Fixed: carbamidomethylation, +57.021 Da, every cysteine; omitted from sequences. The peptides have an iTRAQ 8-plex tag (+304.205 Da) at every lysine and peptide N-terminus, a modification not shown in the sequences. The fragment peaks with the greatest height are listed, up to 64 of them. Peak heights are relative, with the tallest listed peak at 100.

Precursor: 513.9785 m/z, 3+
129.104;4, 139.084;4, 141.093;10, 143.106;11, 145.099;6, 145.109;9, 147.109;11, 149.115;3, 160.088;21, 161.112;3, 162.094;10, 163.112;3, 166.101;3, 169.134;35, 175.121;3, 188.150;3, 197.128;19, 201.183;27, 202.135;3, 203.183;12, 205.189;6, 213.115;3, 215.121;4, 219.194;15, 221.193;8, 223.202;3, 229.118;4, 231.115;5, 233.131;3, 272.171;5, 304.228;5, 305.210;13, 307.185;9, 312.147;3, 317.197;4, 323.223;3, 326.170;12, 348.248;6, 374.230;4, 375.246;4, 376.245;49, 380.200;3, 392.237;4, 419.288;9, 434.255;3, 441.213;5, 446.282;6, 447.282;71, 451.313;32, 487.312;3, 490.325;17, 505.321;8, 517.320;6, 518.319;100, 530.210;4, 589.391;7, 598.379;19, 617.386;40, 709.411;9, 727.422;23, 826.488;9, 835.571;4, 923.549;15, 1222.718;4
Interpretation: AAAVPVEFK
Probability correct: 0.99
Other candidates: none
Formula: C58[13C]14H118N16[15N]2O18
Calculated monoisotopic mass: 1538.9282 Da
Matched intensity: 59%
Source protein: Isocitrate dehydrogenase [NAD] subunit, mitochondrial (Idh3b, Q91VA7)
Residues: 72-80
Annotation: 518.319: b3 | 447.282: b2 | 376.245: b1 | 617.386: b4 | 451.313: y1 | 727.422: y3 | 598.379: y2 | 197.128: int VP | 490.325: a3 | 923.549: y5 | 305.210: whole tag | 326.170: int PVE | 419.288: a2 | 709.411: y3-H2O | 826.488: y4 | 589.391: a4 | 348.248: a1 | 229.118: int VE

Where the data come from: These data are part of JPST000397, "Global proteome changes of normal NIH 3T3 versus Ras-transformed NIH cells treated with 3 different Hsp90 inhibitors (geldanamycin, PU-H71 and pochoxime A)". The origin of the sample is Mus musculus. Sample conditions: material: cultured fibroblast cells; time: 24 h treatment; medium: DMEM with 10% fetal bovine serum; mixed in run: normal NIH-3T3 and Ras-transformed NIH-3T3 cells treated with vehicle (DMSO), geldanamycin, PU-H71 or pochoxime A. Enzyme: trypsin. Which instrument? TripleTOF 5600.